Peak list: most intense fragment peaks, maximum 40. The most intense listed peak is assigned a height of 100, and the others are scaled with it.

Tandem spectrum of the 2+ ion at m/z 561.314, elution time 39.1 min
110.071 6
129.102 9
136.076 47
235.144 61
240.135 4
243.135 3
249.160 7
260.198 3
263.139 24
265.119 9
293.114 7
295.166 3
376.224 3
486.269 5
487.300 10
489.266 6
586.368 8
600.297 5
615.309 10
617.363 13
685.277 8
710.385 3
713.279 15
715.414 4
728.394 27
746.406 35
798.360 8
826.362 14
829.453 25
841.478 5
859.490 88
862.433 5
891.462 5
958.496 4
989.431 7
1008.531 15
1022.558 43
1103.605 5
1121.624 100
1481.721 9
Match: VYIEKNDKL
Certainty: 99%
Could also be: none found
Modifications: none; Formula: C51H84N12O16; Share of listed intensity explained: 70%; Backbone bonds with an ion: 6 of 8; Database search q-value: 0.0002; From protein: Receptor tyrosine-protein kinase erbB-3 (ERBB3, P21860); Residues: 147-155; Organism: Homo sapiens; Residues whose order the peaks leave open: N6-D7, K8-L9
Peak annotations: 260.198 [y2] | 489.266 [y4] | 617.363 [y5] | 746.406 [y6] | 859.490 [y7] | 1022.558 [y8] | 263.139 [b2] | 376.224 [b3] | 862.433 [b7] | 728.394 [y6-H2O] | 841.478 [y7-H2O] | 235.144 [a2] | 1121.624 [prec] | 243.135 [int. IE] | 486.269 [int. KNDK] | 136.076 [imm. Y]

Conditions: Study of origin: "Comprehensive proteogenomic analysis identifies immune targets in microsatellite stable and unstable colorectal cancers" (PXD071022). The sample derives from Homo sapiens. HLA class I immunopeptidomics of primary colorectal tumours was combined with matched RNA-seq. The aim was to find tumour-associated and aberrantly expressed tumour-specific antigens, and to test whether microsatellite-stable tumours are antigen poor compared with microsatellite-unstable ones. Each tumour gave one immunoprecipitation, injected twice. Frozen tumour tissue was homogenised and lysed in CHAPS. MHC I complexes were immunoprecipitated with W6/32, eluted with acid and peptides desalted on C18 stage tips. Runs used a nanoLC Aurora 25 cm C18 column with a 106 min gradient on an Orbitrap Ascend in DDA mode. Conditions of this sample: material: primary tumor tissue (large intestine); clinical group: colorectal adenocarcinoma; extract: HLA class I peptides (W6/32 immunoprecipitation). No protease digestion was performed before the peptides were measured. The spectra were recorded on Orbitrap Ascend.